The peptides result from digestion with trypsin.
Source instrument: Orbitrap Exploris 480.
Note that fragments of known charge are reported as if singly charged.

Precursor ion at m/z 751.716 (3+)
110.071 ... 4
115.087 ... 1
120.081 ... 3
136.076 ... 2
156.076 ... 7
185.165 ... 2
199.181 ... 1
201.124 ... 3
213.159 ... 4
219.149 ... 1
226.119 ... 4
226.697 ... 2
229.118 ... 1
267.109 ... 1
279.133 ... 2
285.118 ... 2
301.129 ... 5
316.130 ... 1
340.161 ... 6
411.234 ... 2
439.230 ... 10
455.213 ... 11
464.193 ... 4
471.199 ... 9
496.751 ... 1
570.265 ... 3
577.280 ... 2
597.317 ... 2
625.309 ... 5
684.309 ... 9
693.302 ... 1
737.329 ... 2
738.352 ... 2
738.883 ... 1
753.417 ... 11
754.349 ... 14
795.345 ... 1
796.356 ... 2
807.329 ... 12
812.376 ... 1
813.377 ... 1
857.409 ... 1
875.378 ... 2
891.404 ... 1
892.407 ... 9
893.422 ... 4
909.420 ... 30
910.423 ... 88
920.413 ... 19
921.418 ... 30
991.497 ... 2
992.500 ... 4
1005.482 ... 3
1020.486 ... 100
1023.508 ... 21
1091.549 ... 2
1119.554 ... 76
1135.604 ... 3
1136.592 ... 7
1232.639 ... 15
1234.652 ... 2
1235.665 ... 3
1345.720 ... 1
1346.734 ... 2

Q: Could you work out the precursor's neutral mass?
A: The expression (m/z − 1.00728) × 3 evaluates to 2252.126 Da.

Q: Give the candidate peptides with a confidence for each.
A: YHYIDDLVVILPQNVWEH
Assignment confidence: 99%

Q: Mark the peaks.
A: y1+ at 156.076, y2+ at 285.118, y3+ at 471.199, y4+ at 570.265, y5+ at 684.309, y7+ at 909.420, y7++ at 455.213, y10+ at 1234.652, y15+++ at 597.317, b2+ at 301.129, b3+ at 464.193, b4+ at 577.280, b6+ at 807.329, b7+ at 920.413, y2-H2O+ at 267.109, y6-NH3+ at 795.345, y7-H2O+ at 891.404, y8-NH3+ at 1005.482, PQN internal at 340.161, PQNV internal at 439.230, PQNVW internal at 625.309, PQNVWE internal at 754.349, imm H at 110.071, imm Y at 136.076